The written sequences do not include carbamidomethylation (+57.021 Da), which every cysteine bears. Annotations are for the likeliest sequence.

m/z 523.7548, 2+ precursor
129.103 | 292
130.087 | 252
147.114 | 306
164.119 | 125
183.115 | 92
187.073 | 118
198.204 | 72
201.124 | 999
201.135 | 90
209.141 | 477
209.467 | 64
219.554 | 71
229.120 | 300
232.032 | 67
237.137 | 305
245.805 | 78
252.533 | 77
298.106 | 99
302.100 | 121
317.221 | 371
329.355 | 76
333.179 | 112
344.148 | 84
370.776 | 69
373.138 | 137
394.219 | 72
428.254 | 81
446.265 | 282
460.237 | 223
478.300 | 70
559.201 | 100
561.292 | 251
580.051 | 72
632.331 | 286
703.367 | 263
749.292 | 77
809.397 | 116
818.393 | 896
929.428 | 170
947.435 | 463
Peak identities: 129.103 (y1-18), 130.087 (y1-17), 147.114 (y1), 187.073 (DA internal), 201.124 (a2), 229.120 (b2), 302.100 (DEG internal), 317.221 (y3), 344.148 (b3), 373.138 (DAAD internal), 428.254 (y4-18), 446.265 (y4), 561.292 (y5), 632.331 (y6), 703.367 (y7), 818.393 (y8), 929.428 (y9-18), 947.435 (y9)
Peptide: VEDAADEGIK, 99%
PTMs: none | Formula: C43H71N11O19 | Error: +2.2 ppm | Cleavages seen: 8 of 9 | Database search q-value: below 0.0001 | Protein's organism: Trichoplusia ni | Measured neutral mass: 1045.495 Da

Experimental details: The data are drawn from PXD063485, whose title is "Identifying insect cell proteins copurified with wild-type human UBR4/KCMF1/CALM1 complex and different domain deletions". The sample was prepared from Trichoplusia ni. The sample: strain: High Five cells; material: purified recombinant human UBR4/KCMF1/CALM1 complex with copurified insect proteins; extract: HisTrap affinity and size-exclusion purification. Protein digestion was performed with trypsin. Setup: Orbitrap Exploris 480, HCD.